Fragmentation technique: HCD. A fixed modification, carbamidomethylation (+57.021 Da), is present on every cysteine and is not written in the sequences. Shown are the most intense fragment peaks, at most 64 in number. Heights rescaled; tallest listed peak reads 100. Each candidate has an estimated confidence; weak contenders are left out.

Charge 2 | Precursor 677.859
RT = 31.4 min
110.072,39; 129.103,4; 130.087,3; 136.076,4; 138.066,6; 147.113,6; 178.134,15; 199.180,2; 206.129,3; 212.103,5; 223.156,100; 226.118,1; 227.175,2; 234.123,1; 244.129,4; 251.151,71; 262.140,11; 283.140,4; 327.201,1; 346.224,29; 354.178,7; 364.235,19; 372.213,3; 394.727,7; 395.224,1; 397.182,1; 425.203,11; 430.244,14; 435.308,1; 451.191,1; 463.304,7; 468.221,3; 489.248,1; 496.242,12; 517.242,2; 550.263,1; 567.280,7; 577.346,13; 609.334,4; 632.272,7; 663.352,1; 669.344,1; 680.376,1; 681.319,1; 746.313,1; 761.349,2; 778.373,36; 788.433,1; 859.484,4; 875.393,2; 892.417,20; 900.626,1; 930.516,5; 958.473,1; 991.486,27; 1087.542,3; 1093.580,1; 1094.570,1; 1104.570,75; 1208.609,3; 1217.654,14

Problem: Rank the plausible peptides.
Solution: HIIVNPNAAYDK [0.99]

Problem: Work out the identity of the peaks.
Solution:
ion	m/z
y1	147.11
y2	262.14
y3	425.20
y4	496.24
y5	567.28
y6	681.32
y7	778.37
y8	892.42
y9	991.49
y10	1104.57
y11	1217.65
y11^2+	609.33
b2	251.15
b3	364.24
b4	463.30
b5	577.35
b7^2+	394.73
b8	859.48
b8^2+	430.24
b9	930.52
b10	1093.58
b11	1208.61
y1-18	129.10
y1-17	130.09
y2-18	244.13
y7-17	761.35
y8-17	875.39
y10-17	1087.54
b3-18	346.22
a2	223.16
a4	435.31
parent-17^2+	669.34
internal II-28	199.18
internal NP	212.10
internal II	227.18
internal PNA	283.14
internal IVN	327.20
internal PNAA	354.18
internal NPNA	397.18
internal PNAAY	517.24
internal PNAAYD	632.27
Imm-H	110.07
Imm-Y	136.08

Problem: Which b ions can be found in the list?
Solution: b2, b3, b4, b5, b7, b8, b9, b10 and b11.

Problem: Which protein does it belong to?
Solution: Dynactin subunit 2 (DCTN2, Q13561), residues 45 to 56.

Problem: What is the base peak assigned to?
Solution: You are looking at a2 at m/z 223.156, which corresponds to the first 2 residues (HI), charge 1+, minus CO.

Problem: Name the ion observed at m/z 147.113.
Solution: m/z 147.113 corresponds to y1, i.e. the last residue (K), charge 1+.